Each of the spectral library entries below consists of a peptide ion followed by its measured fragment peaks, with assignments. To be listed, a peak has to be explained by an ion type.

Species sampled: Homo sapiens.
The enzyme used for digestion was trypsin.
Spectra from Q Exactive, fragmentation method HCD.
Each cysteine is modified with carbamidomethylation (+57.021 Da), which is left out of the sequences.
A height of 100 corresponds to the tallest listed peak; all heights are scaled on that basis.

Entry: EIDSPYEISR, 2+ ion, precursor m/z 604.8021
84.046 : 12 "imm. E-H2O", 86.098 : 100 "imm. L/I", 88.041 : 11 "imm. D", 102.057 : 18 "a1+", 136.078 : 24 "imm. Y", 173.131 : 6 "IS-CO internal", 175.074 : 18 "DS-CO internal", 175.121 : 30 "y1+",
201.126 : 15 "IS internal", 203.068 : 12 "DS internal", 215.142 : 97 "a2+", 225.127 : 27 "b2-H2O+", 229.122 : 7 "ID internal", 233.131 : 11 "PY-CO internal", 243.137 : 15 "b2+", 261.128 : 7 "PY internal",
262.155 : 26 "y2+", 340.152 : 19 "b3-H2O+", 375.242 : 16 "y3+", 382.705 : 32 "y6++", 427.186 : 10 "b4-H2O+", 504.283 : 19 "y4+", 667.347 : 24 "y5+", 764.403 : 79 "y6+",
851.437 : 38 "y7+", 948.461 : 9 "y8-H2O+", 966.467 : 64 "y8+"
Confidence: 99%